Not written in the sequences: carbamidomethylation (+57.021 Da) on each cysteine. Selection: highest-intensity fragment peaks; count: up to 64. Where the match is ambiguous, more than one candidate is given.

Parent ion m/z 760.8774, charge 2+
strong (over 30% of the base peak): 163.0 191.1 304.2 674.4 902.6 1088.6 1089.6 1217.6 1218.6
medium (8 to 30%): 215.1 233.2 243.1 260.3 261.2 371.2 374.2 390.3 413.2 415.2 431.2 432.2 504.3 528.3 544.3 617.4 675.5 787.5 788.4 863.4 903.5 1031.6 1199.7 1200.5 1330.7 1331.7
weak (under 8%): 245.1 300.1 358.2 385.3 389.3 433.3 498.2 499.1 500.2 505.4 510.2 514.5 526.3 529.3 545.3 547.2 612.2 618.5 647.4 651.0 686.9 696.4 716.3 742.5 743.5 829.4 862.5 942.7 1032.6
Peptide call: [Carbamyl]-FLEGEDIGIDELK [leaning, 75%]
Annotated peaks:
| m/z | ion |
|---|---|
| 163.0 | a1 |
| 191.1 | b1 |
| 243.1 | y2-NH3 |
| 260.3 | y2 |
| 304.2 | b2 |
| 371.2 | y3-H2O |
| 385.3 | y7-H2O++ |
| 389.3 | y3 |
| 415.2 | b3-H2O |
| 433.3 | b3 |
| 504.3 | y4 |
| 505.4 | y4 isotope |
| 617.4 | y5 |
| 674.4 | y6 |
| 675.5 | y6 isotope |
| 716.3 | b6-H2O |
| 787.5 | y7 |
| 788.4 | y7 isotope |
| 829.4 | b7-H2O |
| 902.6 | y8 |
| 903.5 | y8 isotope |
| 1031.6 | y9 |
| 1032.6 | y9 isotope |
| 1088.6 | y10 |
| 1089.6 | y10 isotope |
| 1199.7 | y11-H2O |
| 1200.5 | y11-H2O isotope |
| 1217.6 | y11 |
| 1218.6 | y11 isotope |
| 1330.7 | y12 |
| 1331.7 | y12 isotope |

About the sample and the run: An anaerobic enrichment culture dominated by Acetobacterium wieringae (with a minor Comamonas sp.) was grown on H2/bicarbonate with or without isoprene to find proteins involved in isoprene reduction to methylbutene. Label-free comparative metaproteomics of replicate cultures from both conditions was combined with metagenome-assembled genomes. Recorded for this sample: organism: enrichment culture (Acetobacterium wieringae and Comamonas sp.); material: cells; medium: H2/bicarbonate minimal medium; treatment: isoprene; time: 10 days. Enzymatic digestion was performed using trypsin. MS/MS on Orbitrap Fusion Lumos, fragmentation by HCD. Fragment m/z values are accurate only to about 0.5.